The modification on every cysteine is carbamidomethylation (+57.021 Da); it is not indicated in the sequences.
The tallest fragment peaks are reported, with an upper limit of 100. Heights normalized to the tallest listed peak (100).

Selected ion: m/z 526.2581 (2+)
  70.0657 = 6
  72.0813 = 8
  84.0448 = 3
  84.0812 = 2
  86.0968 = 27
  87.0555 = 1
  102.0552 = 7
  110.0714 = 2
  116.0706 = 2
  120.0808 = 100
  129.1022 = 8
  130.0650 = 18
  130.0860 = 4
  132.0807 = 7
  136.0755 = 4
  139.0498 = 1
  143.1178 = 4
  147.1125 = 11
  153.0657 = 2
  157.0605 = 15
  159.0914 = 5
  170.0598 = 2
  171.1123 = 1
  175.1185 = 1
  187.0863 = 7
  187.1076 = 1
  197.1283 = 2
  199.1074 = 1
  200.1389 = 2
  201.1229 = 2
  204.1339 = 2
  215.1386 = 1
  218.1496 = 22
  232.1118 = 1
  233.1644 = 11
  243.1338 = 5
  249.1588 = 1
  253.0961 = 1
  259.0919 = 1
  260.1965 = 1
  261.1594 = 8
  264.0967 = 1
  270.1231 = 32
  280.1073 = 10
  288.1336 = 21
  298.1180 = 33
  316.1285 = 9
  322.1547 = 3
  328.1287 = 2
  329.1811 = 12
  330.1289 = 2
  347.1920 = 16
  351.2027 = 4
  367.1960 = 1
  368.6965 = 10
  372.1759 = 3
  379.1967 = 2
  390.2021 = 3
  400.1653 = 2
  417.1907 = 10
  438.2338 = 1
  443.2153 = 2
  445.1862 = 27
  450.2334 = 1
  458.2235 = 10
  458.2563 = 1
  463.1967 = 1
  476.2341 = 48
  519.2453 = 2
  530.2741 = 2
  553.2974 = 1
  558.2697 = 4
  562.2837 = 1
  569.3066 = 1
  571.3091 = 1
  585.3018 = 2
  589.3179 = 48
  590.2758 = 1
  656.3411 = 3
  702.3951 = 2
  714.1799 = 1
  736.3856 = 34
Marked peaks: y1 +K = 147.1125 | y2 +A = 218.1496 | y3 +E = 347.1920 | y4 +E = 476.2341 | y5 +L = 589.3179 | y6 +F = 736.3856 | y6²⁺ = 368.6965 | b2 +EW = 316.1285 | b3 +F = 463.1967 | y1-H2O = 129.1022 | y1-NH3 = 130.0860 | y2-H2O = 200.1389 | y2-NH3 = 201.1229 | y3-H2O = 329.1811 | y4-H2O = 458.2235 | y5-H2O = 571.3091 | b2-H2O = 298.1180 | b3-H2O = 445.1862 | b4-H2O = 558.2697 | a1 = 102.0552 | a2 = 288.1336 | int LE-CO = 215.1386 | int FL-CO = 233.1644 | int LE = 243.1338 | int EE = 259.0919 | int FL = 261.1594 | int EEA = 330.1289 | int LEE = 372.1759 | int FLE = 390.2021 | int LEEA = 443.2153 | int FLEE = 519.2453 | Imm-E-H2O = 84.0448 | Imm-K-NH3 = 84.0812 | Imm-L/I = 86.0968 | Imm-F = 120.0808 | Imm-W = 159.0914
Candidate sequences:
#1 EWFLEEAK	99%
Monoisotopic mass: 1050.5022 Da
Backbone bonds with an ion: 6 of 7
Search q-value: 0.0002
Organism: Cryptococcus neoformans
Measured neutral mass: 1050.502 Da
Stretches of unproven order: E1-W2

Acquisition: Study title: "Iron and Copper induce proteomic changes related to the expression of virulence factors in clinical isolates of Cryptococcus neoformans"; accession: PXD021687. This one is from Cryptococcus neoformans VNI. The study asks how combined iron and copper exposure changes the cytoplasmic proteome of two clinical isolates of Cryptococcus neoformans var. grubii VNI with high and low pathogenicity. Each isolate was grown in minimal medium with or without 50 µM iron plus 500 µM copper, in four biological replicates, and the conditions were compared by label-free quantitative proteomics. Conditions of this sample: strain: clinical isolate 2807 (VNI); material: cytoplasmic protein extract of yeast cells; medium: minimal medium. The protease used was trypsin. Which instrument? Q Exactive HF.